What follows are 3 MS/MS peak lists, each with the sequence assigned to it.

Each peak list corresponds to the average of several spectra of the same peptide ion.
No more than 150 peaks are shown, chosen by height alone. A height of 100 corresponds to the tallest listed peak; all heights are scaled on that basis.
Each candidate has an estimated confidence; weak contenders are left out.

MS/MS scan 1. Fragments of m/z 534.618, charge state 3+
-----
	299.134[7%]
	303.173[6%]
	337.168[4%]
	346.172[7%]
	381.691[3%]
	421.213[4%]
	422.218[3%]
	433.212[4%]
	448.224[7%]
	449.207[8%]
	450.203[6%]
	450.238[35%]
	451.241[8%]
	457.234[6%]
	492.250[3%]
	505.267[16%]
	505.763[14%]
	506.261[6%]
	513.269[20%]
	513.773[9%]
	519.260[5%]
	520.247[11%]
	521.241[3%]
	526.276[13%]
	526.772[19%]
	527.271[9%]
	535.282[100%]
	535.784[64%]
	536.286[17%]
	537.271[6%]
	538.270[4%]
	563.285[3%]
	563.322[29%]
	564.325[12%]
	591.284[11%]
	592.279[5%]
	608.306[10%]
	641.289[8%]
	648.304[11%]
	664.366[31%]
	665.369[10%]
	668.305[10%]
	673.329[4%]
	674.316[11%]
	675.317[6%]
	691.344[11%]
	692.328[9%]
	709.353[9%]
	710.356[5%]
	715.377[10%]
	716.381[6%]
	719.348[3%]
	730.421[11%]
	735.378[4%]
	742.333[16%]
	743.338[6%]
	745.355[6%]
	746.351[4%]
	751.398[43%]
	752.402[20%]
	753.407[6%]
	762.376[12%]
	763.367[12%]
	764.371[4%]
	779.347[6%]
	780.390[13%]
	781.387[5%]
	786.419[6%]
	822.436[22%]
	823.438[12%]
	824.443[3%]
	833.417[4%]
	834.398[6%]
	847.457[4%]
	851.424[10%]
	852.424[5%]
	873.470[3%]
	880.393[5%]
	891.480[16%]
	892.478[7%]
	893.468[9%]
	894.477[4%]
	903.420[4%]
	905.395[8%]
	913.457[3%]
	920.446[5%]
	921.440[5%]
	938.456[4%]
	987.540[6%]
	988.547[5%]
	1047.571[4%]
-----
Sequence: QLSHAATAASTLFQR
ID confidence: 99%
Lower-ranked matches: none close
PTMs: none
Intensity explained: 45%
Peak identities: 751.398 y6+, 450.238 y3+, 664.366 y5+, 563.322 y4+, 822.436 y7+, 752.402 a8+, 780.390 b8+, 564.325 y4+ isotope, 823.438 a9+, 762.376 b8-H2O+, 763.367 b8-NH3+, 591.284 b6-NH3+, 691.344 b7-H2O+, 665.369 y5+ isotope, 608.306 b6+, 851.424 b9+, 893.468 y8+, 692.328 b7-NH3+, 709.353 b7+, 451.241 y3+ isotope, 449.207 b4-NH3+, 346.172 b7-H2O++, 448.224 b4-H2O+, 537.271 b5+, 303.173 y2+, 834.398 b9-NH3+, 753.407 a8+ isotope, 519.260 b5-H2O+, 592.279 b6-NH3+ isotope, 781.387 b8+ isotope, 921.440 b10-H2O+ isotope, 920.446 b10-H2O+, 852.424 b9+ isotope, 710.356 b7+ isotope, 764.371 b8-NH3+ isotope, 894.477 y8+ isotope, 433.212 y3-NH3+, 833.417 b9-H2O+, 938.456 b10+, 538.270 b5+ isotope, 824.443 a9+ isotope, 381.691 b8-H2O++

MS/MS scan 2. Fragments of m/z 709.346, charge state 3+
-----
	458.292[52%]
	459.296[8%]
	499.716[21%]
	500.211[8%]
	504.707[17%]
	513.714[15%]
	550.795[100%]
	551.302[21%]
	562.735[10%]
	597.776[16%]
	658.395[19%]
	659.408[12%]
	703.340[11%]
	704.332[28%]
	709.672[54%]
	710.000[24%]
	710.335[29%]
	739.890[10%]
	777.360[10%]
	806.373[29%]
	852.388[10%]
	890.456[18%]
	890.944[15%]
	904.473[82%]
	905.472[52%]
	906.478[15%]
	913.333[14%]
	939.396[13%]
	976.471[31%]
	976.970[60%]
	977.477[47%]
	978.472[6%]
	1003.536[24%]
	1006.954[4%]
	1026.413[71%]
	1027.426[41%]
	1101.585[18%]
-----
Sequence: SSGDWDAHGLPVN[Deamidated]MTVPLTK
ID confidence: 90%
Lower-ranked matches: none close
PTMs: deamidation on N13
Intensity explained: 72%
Peak identities: 550.795 y10++, 904.473 y8+, 1026.413 b10+, 976.970 y18++ isotope, 905.472 y8+ isotope, 458.292 y4+, 977.477 y18++ 2nd isotope, 1027.426 b10+ isotope, 976.471 y18++, 1003.536 y9+, 551.302 y10++ isotope, 658.395 y6+, 890.456 y16++, 504.707 b10-H2O++, 890.944 y16++ isotope, 906.478 y8+ 2nd isotope, 513.714 b10++, 913.333 b9+, 659.408 y6+ isotope, 703.340 prec-H2O+++, 739.890 y14++, 459.296 y4+ isotope

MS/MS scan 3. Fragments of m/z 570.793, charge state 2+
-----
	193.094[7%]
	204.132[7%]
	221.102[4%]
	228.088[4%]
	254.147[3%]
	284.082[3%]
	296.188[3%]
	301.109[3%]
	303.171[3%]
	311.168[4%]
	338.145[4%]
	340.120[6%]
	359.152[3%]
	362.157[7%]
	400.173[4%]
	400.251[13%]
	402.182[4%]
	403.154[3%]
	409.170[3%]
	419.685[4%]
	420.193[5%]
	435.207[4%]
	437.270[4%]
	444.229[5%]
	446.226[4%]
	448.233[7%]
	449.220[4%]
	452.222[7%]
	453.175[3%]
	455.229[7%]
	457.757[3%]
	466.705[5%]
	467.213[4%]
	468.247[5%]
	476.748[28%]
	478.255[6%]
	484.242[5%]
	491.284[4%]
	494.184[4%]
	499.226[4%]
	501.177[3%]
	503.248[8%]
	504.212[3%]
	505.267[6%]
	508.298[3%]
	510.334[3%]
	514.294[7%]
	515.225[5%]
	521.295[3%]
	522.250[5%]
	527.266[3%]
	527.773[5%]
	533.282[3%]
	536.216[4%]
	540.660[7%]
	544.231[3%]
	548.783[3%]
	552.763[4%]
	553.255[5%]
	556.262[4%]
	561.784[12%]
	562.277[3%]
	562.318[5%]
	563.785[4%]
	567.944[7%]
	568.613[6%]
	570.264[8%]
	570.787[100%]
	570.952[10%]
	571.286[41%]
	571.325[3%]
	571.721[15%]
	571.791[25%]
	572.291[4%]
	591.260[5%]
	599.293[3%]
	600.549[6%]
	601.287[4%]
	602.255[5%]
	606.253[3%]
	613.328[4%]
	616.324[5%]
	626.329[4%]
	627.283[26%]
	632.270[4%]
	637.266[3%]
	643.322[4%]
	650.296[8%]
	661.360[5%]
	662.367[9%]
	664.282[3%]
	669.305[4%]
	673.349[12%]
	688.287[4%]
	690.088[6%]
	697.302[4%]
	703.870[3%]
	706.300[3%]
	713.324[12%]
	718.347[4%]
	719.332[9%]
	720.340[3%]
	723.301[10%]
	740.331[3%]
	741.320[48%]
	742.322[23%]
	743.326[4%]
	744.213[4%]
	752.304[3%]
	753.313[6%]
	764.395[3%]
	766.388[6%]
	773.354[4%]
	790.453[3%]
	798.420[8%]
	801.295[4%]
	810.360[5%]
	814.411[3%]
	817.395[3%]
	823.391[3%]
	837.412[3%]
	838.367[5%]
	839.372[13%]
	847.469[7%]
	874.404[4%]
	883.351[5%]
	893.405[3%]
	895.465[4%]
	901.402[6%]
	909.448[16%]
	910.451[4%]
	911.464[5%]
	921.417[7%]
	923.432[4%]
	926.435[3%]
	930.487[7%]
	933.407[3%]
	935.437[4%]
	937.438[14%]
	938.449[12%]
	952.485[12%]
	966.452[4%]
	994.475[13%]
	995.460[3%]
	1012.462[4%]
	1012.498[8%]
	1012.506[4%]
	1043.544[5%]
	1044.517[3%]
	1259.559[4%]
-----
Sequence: STGPHFNPVGK
ID confidence: 99%
Lower-ranked matches: none close
PTMs: none
Intensity explained: 48%
From protein: Superoxide dismutase [Cu-Zn] 2 (SODCC.1, P11428)
Peak identities: 570.787 prec++, 741.320 b7+, 571.286 prec++ isotope, 476.748 y9++, 627.283 b6+, 571.791 prec++ 2nd isotope, 742.322 b7+ isotope, 909.448 a9+, 937.438 b9+, 994.475 b10+, 400.251 y4+, 561.784 prec-H2O++, 938.449 b9+ isotope, 952.485 y9+, 713.324 a7+, 723.301 b7-H2O+, 798.420 y7+, 204.132 y2+, 514.294 y5+, 448.233 y8++, 362.157 b7-H2O++, 838.367 b8+, 661.360 y6+, 228.088 b3-H2O+, 311.168 int NPV, 743.326 b7+ 2nd isotope, 935.437 y9-NH3+, 419.685 b8++, 910.451 a9+ isotope, 895.465 y8+, 572.291 prec++ 3rd isotope, 254.147 int PVG, 562.277 prec-NH3++, 599.293 a6+, 527.266 y10++

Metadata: Species sampled: Zea mays. The data were collected using CID fragmentation.